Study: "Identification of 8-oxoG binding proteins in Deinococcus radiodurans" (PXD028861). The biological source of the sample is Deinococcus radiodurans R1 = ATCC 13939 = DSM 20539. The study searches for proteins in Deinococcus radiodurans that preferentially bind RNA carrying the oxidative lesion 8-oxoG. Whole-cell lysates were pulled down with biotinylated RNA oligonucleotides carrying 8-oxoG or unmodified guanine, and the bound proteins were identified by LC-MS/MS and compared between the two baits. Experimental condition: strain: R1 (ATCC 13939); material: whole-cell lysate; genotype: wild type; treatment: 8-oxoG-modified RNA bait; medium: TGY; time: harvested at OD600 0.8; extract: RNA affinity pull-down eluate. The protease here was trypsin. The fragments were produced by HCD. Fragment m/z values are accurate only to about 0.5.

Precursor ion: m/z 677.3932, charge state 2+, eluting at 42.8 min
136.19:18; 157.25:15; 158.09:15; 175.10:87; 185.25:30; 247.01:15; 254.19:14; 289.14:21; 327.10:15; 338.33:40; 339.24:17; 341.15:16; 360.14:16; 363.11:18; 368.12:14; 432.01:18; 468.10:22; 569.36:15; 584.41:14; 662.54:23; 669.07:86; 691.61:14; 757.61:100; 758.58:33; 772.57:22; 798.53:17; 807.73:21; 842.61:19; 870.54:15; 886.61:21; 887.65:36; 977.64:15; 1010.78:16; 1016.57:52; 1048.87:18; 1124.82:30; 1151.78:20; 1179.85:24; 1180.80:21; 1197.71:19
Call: LVNNRPIVAAMR (99%)
Theoretical neutral mass: 1352.7711 Da
Precursor mass error: +0.6 ppm
Share of listed intensity explained: 38%
Cleavages seen: 5 of 11
Protein match: DNA-directed RNA polymerase subunit beta (rpoB, Q9RVV9)
Species: Deinococcus radiodurans
Measured neutral mass: 1352.772 Da
Stretches of unproven order: L1-R5, P6-I7, V8-A9
Peak labels:
  157.25 y1-H2O
  175.10 y1
  185.25 a2
  569.36 a5
  757.61 y7
  758.58 y7 iso1
  807.73 b7
  977.64 b9
  1010.78 y9-NH3
  1048.87 b10
  1179.85 b11
  1180.80 b11 iso1